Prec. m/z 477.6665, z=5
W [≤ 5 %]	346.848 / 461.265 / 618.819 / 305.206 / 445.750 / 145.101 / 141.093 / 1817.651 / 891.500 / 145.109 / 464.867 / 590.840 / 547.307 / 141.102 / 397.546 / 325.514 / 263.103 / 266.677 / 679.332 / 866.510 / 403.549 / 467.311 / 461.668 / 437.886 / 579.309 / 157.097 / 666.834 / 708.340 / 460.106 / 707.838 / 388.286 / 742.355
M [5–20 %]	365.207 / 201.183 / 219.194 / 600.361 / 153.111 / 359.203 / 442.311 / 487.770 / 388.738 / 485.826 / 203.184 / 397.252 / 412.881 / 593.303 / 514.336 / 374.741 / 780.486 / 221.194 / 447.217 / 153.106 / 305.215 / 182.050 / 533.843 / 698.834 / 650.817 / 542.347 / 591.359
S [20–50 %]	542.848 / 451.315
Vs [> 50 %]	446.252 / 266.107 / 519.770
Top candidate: [+304.2054]-RAPFDM[+15.9949]FDGGSK[+304.2054]K[+304.2054], probability 99%
PTMs: an iTRAQ 8-plex tag on the N-terminus, oxidation on M6, an iTRAQ 8-plex tag on K12 and an iTRAQ 8-plex tag on K13; Molecular formula: C85[13C]21H170N27[15N]3O29S; Monoisotopic mass: 2383.3086 Da; Precursor error: -5.2 ppm; Bonds covered: 10 of 12
Fragment ions:
ion	m/z
y1	451.315
y2 2+	442.311
y3 2+	485.826
y4 2+	514.336
y5 2+	542.848
y6 2+	600.361
b2 2+	266.677
b4 2+	388.738
b5	891.500
b5 2+	446.252
b6 2+	519.770
b7 2+	593.303
b8 2+	650.817
b9 2+	679.332
b10 2+	707.838
y5-H2O 2+	533.843
y6-H2O 2+	591.359
b10-H2O 2+	698.834
p-CH4SO 5+	464.867
internal FD	263.103
tag ion	305.215
b10 2+ isotope	708.340

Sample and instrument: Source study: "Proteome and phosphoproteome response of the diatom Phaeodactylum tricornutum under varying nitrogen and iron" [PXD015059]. The material is from Phaeodactylum tricornutum. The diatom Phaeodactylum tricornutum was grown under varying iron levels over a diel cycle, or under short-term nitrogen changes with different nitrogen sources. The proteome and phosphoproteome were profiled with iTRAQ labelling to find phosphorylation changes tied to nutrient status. The instrument was LTQ Orbitrap Velos.